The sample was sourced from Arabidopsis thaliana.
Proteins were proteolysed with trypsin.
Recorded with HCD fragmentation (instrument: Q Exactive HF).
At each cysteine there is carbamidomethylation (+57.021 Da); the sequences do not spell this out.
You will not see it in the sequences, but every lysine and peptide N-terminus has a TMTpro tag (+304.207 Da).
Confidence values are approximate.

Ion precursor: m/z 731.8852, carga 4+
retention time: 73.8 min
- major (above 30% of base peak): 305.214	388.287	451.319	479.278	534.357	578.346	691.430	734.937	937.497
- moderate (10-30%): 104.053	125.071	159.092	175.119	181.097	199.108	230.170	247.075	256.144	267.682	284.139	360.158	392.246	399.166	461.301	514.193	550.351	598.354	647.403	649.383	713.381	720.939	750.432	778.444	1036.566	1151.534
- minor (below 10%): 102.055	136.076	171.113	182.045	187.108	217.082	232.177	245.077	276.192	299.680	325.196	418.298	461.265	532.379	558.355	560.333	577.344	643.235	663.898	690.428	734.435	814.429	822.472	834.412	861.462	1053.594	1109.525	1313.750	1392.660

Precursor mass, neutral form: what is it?
2923.512 Da, where the mass equals 4 times (m/z − 1.00728).

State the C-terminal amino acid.
The residue is lysine (K).

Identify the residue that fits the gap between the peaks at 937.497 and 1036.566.
A gap of 99.069 fits valine (V), residue mass 99.068.

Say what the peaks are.
578.346 b3+, 691.430 b4+, 305.214 whole tag, 451.319 y1+, 734.937 b8++, 937.497 b6+, 479.278 b2+, 534.357 y2-CH4SO+, 104.053 M immonium, 256.144 PW-CO internal, 647.403 DVK internal, 598.354 y2+, 284.139 PW internal, 649.383 y3-CH4SO+, 399.166 PWD internal, 550.351 a3+, 514.193 PWDD internal, 713.381 y3+, 392.246 b1+, 247.075 MD internal, 750.432 y4-CH4SO+, 267.682 y2-CH4SO++, 159.092 W immonium, 1036.566 b7+, 778.444 MDVK internal, 360.158 LMD internal, 532.379 VK internal, 560.333 b3-H2O+, 814.429 y4+, 822.472 b5+, 461.265 b2-H2O+, 1392.660 y9-CH4SO+, 643.235 PWDDE internal, 299.680 y2++, 245.077 DE internal, 217.082 TD internal, 187.108 SV internal, 1109.525 y7-CH4SO+, 102.055 E immonium

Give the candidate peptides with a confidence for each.
  SSVLMDVKPWDDETDM[Oxidation]K (confidence 99%)